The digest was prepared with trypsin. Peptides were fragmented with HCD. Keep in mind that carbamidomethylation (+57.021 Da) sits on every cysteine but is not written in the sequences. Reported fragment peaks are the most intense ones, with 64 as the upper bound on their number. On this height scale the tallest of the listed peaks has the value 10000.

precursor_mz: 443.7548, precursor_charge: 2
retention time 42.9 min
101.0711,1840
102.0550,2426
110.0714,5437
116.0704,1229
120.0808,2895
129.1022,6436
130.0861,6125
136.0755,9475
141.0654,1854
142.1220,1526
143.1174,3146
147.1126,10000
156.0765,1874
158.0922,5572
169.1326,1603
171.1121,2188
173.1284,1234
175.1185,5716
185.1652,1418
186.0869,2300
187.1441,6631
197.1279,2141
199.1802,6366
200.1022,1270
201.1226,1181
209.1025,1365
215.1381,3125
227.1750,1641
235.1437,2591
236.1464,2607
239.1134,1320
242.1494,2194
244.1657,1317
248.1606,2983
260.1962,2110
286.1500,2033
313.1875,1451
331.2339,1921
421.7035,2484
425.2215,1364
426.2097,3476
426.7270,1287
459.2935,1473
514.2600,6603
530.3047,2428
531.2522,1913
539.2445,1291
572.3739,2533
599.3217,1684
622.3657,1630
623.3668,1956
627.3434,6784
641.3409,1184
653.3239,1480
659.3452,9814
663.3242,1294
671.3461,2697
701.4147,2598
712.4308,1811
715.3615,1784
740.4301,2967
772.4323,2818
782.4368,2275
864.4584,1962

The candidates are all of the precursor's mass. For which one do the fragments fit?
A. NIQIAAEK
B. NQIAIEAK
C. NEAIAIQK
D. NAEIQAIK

D, peptide NAEIQAIK. For the b and y ions, the match counts are 1 for A, 1 for B, 3 for C and 7 for D.

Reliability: very strong
Annotation:
imm Q: 101.0711
imm E: 102.0550
y1-18: 129.1022
y1-17: 130.0861
y1: 147.1126
a2: 158.0922
b2: 186.0869
y2: 260.1962
y3: 331.2339
y4: 459.2935
b5-17: 539.2445
y5: 572.3739
y6: 701.4147